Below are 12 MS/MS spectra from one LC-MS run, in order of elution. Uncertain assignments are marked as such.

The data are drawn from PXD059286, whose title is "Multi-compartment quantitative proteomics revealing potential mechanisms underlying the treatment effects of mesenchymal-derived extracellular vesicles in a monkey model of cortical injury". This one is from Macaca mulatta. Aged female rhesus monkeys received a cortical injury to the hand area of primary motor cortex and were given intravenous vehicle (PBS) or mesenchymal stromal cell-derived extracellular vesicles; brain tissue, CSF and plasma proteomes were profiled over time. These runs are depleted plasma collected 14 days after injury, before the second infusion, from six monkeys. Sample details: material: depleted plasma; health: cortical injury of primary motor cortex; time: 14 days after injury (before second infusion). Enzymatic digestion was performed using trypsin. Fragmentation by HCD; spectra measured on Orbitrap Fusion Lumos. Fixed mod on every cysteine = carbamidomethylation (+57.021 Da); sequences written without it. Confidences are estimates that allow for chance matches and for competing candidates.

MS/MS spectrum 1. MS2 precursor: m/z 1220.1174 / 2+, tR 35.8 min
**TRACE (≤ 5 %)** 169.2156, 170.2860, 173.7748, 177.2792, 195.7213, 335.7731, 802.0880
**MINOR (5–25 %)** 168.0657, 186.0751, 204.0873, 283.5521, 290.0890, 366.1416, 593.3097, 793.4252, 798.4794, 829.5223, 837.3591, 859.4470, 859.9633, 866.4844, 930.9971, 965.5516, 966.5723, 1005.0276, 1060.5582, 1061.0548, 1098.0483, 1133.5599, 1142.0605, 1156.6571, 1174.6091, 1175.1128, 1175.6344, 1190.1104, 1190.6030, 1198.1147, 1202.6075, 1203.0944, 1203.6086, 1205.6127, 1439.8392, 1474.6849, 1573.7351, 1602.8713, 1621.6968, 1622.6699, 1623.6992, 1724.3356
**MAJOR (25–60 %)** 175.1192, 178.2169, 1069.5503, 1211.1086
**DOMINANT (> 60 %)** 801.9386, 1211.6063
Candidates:
* SVDEYKDCHLARVPSHTVVAR [high, 90%]
Assignments:
801.9386,y14²⁺
1211.6063,parent-NH3²⁺
1069.5503,y18²⁺
1211.1086,parent-H2O²⁺
175.1192,y1
1005.0276,y17²⁺
866.4844,y8
965.5516,y9
837.3591,b7
859.4470,y15²⁺
1061.0548,y18-NH3²⁺
1573.7351,b13
1602.8713,y14
1474.6849,b12
1060.5582,y18-H2O²⁺
793.4252,y14-NH3²⁺

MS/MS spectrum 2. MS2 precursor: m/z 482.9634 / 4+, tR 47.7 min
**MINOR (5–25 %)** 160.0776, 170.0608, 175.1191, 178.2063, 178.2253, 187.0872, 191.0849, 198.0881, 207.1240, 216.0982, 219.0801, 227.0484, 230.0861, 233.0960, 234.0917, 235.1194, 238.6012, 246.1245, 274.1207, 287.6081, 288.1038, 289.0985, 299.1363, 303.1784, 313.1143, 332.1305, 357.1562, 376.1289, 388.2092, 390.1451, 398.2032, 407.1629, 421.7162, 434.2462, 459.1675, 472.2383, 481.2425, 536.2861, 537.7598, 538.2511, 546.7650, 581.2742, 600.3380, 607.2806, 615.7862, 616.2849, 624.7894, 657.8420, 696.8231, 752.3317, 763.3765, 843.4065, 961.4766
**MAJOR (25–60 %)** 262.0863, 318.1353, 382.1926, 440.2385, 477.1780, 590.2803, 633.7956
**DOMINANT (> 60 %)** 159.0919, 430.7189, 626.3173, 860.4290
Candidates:
* TCQSWSSMTPHWHQR [very high, 99%]
Assignments:
159.0919,imm. W
860.4290,y6
430.7189,y6²⁺
626.3173,y4
382.1926,y5²⁺
633.7956,y10²⁺
590.2803,y9²⁺
262.0863,b2
440.2385,y3
477.1780,b4
481.2425,y7²⁺
763.3765,y5
175.1191,y1
235.1194,internal PH
390.1451,b3
961.4766,y7
546.7650,y8²⁺
624.7894,y10-H2O²⁺
303.1784,y2
289.0985,internal CQ
459.1675,b4-H2O
581.2742,y9-H2O²⁺
216.0982,internal QS
537.7598,y8-H2O²⁺
219.0801,internal SM
191.0849,internal SM-CO
472.2383,y7-H2O²⁺
234.0917,a2
207.1240,internal PH-CO
407.1629,internal SSMT
274.1207,internal SW
376.1289,internal CQS
198.0881,internal QS-H2O
233.0960,internal MT
843.4065,y6-NH3
246.1245,internal SW-CO
538.2511,y8-NH3²⁺

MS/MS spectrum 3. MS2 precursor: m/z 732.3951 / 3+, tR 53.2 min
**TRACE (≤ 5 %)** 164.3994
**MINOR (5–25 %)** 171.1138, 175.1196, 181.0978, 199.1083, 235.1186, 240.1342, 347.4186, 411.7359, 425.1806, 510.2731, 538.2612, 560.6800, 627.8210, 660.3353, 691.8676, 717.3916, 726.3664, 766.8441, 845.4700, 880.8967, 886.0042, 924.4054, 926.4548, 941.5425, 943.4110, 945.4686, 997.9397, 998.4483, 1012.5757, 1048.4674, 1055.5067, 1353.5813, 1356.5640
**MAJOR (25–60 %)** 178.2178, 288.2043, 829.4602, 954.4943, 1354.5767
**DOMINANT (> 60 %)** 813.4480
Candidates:
* ASEHLSTLSEKAKPALEDLR [high, 90%]
Assignments:
813.4480,y7
288.2043,y2
954.4943,b18²⁺
829.4602,y15²⁺
886.0042,y16²⁺
627.8210,b12²⁺
425.1806,b4
538.2612,b5
691.8676,b13²⁺
926.4548,b9
941.5425,y8
1012.5757,y9
1055.5067,b10
175.1196,y1

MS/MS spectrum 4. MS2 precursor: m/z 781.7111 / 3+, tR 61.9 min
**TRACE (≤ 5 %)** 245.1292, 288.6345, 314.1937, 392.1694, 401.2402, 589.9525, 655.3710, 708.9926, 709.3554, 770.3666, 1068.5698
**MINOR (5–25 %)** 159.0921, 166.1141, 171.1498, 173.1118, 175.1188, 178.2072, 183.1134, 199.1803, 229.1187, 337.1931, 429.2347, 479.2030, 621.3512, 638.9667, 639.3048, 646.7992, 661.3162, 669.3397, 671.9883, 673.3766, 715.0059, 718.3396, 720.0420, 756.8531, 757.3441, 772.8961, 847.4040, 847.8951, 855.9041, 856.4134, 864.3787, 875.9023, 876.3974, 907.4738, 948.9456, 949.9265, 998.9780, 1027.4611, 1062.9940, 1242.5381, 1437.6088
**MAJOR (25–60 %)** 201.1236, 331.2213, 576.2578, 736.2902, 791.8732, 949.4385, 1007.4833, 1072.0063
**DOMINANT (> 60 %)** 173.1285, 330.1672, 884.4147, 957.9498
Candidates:
* SIEVFGQFNGKSCTDAVGDRR [very high, 99%]
Assignments:
957.9498,y17²⁺
173.1285,a2
884.4147,y16²⁺
330.1672,b3
1072.0063,y19²⁺
201.1236,b2
1007.4833,y18²⁺
791.8732,y14²⁺
331.2213,y2
949.4385,b18²⁺
175.1188,y1
429.2347,b4
876.3974,y16-NH3²⁺+i
673.3766,y6
661.3162,y12²⁺
1062.9940,y19-H2O²⁺
875.9023,y16-NH3²⁺
166.1141,y2²⁺
337.1931,y6²⁺
715.0059,y19³⁺
856.4134,y15²⁺+i
718.3396,y13²⁺
671.9883,y18³⁺
948.9456,y17-H2O²⁺
998.9780,y18-NH3²⁺
229.1187,internal EV
183.1134,b2-H2O
855.9041,y15²⁺
655.3710,y6-H2O
401.2402,a4
314.1937,y2-NH3

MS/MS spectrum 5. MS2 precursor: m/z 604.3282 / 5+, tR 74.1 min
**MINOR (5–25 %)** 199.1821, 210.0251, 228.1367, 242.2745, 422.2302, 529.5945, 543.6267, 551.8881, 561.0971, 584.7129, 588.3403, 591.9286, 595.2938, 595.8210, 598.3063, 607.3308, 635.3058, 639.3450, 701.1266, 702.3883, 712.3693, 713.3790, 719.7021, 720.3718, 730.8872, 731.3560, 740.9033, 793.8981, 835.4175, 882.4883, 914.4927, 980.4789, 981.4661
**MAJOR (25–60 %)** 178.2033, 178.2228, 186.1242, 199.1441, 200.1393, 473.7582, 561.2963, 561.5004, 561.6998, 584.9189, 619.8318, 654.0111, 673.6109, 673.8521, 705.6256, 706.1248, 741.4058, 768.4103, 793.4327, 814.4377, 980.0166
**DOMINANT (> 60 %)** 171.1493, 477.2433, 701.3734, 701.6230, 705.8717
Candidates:
* VVQGKEPAHLMSLFGGKPM(+15.99)IIYKGGTSR [high, 90%]
Assignments:
171.1493,a2
477.2433,y5
619.8318,y11²⁺
814.4377,y15²⁺
199.1441,b2
473.7582,b9²⁺
741.4058,y14²⁺+i
768.4103,y7
980.0166,y18²⁺
740.9033,y14²⁺
639.3450,b12²⁺
595.8210,b11²⁺
914.4927,y17²⁺

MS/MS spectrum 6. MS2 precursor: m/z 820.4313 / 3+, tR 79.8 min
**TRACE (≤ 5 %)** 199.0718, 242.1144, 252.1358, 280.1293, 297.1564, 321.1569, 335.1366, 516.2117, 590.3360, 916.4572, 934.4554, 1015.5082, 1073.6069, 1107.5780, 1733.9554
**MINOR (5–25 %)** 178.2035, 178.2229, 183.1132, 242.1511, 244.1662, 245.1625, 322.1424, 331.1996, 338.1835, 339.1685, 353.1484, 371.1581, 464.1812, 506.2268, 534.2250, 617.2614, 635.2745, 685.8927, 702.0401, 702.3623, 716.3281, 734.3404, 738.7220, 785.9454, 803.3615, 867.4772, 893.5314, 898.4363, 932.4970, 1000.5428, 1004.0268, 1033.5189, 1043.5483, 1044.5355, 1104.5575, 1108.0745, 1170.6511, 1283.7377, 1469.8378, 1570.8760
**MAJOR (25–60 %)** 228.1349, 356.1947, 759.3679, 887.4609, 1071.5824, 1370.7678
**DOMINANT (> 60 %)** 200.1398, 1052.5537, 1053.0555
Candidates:
* NLQPGSEYTVSLVAIKGNQESPK [very high, 99%]
Assignments:
1053.0555,y20²⁺+i
200.1398,a2
1052.5537,y20²⁺
356.1947,b3
1071.5824,y10
1370.7678,y13
228.1349,b2
759.3679,y7
887.4609,y8
1170.6511,y11
1000.5428,y9
244.1662,y2
867.4772,y16²⁺
371.1581,internal PGSE
1469.8378,y14
1108.0745,y21-NH3²⁺
1570.8760,y15
339.1685,b3-NH3
331.1996,y3
1283.7377,y12
1004.0268,y19²⁺
1043.5483,y20-H2O²⁺
534.2250,internal PGSEY
685.8927,y13²⁺
338.1835,b3-H2O
785.9454,y15²⁺
702.0401,y20³⁺
242.1511,internal LQ
1733.9554,y16
242.1144,internal PGS
1107.5780,y21-H2O²⁺

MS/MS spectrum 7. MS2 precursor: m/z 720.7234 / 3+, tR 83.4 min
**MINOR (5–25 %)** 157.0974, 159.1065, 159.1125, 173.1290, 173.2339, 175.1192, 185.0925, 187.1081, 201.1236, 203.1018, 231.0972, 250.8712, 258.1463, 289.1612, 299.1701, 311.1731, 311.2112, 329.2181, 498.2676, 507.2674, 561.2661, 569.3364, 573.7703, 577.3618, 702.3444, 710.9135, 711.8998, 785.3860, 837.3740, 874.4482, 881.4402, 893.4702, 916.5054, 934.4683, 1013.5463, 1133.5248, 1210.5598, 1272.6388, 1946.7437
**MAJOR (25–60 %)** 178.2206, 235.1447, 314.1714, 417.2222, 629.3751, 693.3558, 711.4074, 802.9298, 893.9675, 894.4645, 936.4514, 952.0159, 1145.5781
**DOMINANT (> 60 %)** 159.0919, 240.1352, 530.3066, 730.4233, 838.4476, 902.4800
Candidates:
* GSLVQASEANLQAAKDFVRR [high, 90%]
Assignments:
902.4800,y16²⁺
838.4476,y15²⁺
240.1352,b3-H2O
802.9298,y14²⁺
894.4645,y16-NH3²⁺+i
952.0159,y17²⁺
893.9675,y16-NH3²⁺
175.1192,y1
577.3618,y4
258.1463,b3
893.4702,y16-H2O²⁺
299.1701,internal VQA

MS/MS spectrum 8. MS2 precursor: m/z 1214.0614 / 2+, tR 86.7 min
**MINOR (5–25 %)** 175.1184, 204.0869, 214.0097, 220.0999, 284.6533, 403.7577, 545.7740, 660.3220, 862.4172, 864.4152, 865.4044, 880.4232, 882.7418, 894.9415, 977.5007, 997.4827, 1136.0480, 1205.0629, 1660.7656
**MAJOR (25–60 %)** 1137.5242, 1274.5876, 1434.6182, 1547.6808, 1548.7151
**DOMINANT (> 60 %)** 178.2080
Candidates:
* MSESGFKLLCHCLGFGSGHFR [very high, 99%]
Assignments:
1434.6182,y12
1274.5876,y11
1547.6808,y13
1137.5242,y10
1660.7656,y14
864.4152,y8
880.4232,b8
977.5007,y9
862.4172,b8-H2O
1205.0629,parent-H2O²⁺
894.9415,y15²⁺
660.3220,y6
175.1184,y1

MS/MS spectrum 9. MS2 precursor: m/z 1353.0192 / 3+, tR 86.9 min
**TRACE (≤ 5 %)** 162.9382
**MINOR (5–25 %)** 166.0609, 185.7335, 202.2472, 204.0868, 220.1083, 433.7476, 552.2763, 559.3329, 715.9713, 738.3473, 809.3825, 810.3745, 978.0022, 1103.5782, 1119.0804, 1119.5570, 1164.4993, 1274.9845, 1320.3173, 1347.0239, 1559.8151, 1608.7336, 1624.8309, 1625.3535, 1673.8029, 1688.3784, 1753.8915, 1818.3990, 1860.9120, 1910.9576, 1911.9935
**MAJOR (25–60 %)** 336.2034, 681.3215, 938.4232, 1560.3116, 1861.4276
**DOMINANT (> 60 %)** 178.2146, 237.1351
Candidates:
* VHVSEEGAEPEAMLEVLGPKPALPAGTEDTAKEDAANRK [high, 90%]
Assignments:
237.1351,b2
1560.3116,y30²⁺
938.4232,b9
336.2034,b3
1861.4276,y36²⁺
681.3215,b6
809.3825,b8
559.3329,y5
1673.8029,y16
1103.5782,y10
1347.0239,parent-H2O³⁺
1624.8309,y31²⁺
1910.9576,y37²⁺
1119.0804,y22²⁺
738.3473,b7
1608.7336,b15
552.2763,b5
978.0022,y19²⁺

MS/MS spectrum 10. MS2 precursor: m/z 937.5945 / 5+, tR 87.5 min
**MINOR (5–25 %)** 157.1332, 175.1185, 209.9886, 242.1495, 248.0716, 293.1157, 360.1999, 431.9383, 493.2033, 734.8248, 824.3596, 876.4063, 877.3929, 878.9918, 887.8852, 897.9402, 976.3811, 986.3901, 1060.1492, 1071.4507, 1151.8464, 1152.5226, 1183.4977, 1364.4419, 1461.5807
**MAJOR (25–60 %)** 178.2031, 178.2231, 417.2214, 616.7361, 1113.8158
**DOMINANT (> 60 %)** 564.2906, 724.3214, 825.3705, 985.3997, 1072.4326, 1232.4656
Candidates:
* CDPHEATCYDDGKTYHVGEQWQKEYLGAICSCTCFGGQR [high, 90%]
Assignments:
1072.4326,y9
1232.4656,y10
825.3705,y7
985.3997,y8
724.3214,y6
564.2906,y5
417.2214,y4
1113.8158,b28³⁺
616.7361,y10²⁺
360.1999,y3
493.2033,y8²⁺
248.0716,a2
242.1495,internal LGA
293.1157,internal EY
175.1185,y1

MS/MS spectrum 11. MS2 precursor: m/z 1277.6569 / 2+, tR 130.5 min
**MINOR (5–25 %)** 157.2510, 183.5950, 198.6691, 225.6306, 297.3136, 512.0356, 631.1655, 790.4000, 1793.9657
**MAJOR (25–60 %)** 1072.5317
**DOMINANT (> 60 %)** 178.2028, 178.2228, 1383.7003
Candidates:
* DVVMTQSPLSLPITPGQPASISCR [low, 60%]
Assignments:
1383.7003,y13
1072.5317,y10
1793.9657,y17
790.4000,y7

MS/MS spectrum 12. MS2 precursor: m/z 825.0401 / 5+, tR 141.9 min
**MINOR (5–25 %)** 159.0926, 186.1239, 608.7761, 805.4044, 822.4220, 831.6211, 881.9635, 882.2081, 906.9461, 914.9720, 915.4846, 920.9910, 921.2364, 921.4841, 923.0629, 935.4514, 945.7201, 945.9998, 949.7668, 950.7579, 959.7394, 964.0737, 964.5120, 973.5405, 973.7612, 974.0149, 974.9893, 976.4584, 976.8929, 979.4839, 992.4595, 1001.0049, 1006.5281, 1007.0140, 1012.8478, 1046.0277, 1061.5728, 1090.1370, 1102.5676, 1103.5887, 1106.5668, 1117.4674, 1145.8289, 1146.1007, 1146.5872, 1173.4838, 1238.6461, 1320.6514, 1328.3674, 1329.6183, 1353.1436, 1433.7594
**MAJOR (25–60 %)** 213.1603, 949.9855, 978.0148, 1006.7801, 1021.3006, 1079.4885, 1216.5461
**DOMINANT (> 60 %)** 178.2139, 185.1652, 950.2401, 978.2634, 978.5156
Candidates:
* VLLDGVQNPRPEDLVGKSLYVSVTVILHSGSDMVQAER [high, 90%]
Assignments:
185.1652,a2
213.1603,b2
1216.5461,y11
1079.4885,y10
992.4595,y9
1146.1007,y21²⁺
1046.0277,y19²⁺
608.7761,y11²⁺
1329.6183,y12
964.5120,y18²⁺
1238.6461,y23²⁺
914.9720,y17²⁺
1102.5676,y20²⁺
822.4220,b8-NH3
1433.7594,b13